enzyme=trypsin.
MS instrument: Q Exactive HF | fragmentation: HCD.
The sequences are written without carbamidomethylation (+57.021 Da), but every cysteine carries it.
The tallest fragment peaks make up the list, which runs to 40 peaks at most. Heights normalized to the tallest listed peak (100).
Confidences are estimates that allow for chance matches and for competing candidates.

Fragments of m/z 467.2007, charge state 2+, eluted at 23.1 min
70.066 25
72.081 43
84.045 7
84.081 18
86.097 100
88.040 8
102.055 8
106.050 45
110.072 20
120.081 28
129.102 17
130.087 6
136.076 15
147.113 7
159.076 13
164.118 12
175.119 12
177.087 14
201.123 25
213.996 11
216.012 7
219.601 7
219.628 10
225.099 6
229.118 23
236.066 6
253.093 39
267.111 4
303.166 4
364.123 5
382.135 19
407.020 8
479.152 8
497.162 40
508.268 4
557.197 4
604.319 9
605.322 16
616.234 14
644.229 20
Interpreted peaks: 106.05: y1 | 177.09: y2 | 253.09: b2 | 382.14: b3 | 497.16: b4 | 644.23: b5 | 159.08: y2-H2O | 364.12: b3-H2O | 479.15: b4-H2O | 88.04: a1 | 225.10: a2 | 616.23: a5 | 267.11: int(HE) | 84.05: imm. E-H2O | 86.10: imm. L/I | 102.06: imm. E | 110.07: imm. H | 120.08: imm. F
Call: DHEDFLAS, high, 99%
Neutral mass: 932.387 Da | Specificity: one end was not made by the enzyme | Order not fixed by the main ion series: D1-H2